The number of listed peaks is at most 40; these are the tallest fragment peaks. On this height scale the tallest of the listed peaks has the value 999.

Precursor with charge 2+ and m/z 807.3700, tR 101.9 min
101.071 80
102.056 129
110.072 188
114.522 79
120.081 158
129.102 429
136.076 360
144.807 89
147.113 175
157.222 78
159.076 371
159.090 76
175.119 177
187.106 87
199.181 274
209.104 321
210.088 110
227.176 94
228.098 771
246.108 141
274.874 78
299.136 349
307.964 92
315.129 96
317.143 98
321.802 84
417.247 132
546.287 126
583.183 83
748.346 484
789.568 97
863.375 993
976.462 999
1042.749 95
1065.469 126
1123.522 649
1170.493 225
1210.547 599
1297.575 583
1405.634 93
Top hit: ASSASSFLDSDELER, very high
Mods: none; Elemental formula: C66H104N18O29; Theoretical neutral mass: 1612.7217 Da; Precursor error: +2.3 ppm; Share of listed intensity explained: 66%; Cleavages seen: 11 of 14; Taxon: Homo sapiens; Stretches of unproven order: A1-S2, S10-D11, L13-E14
Marked peaks:
- imm E, 102.056
- imm F, 120.081
- b2, 159.076
- y1, 175.119
- b3-H2O, 228.098
- b3, 246.108
- b4-H2O, 299.136
- b4, 317.143
- y3, 417.247
- y4, 546.287
- y6, 748.346
- y7, 863.375
- y8, 976.462
- y9, 1123.522
- y10, 1210.547
- y11, 1297.575

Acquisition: Sampled organism(s): Homo sapiens. The sample: strain: MCF7; material: cell line. The fragmentation method was HCD.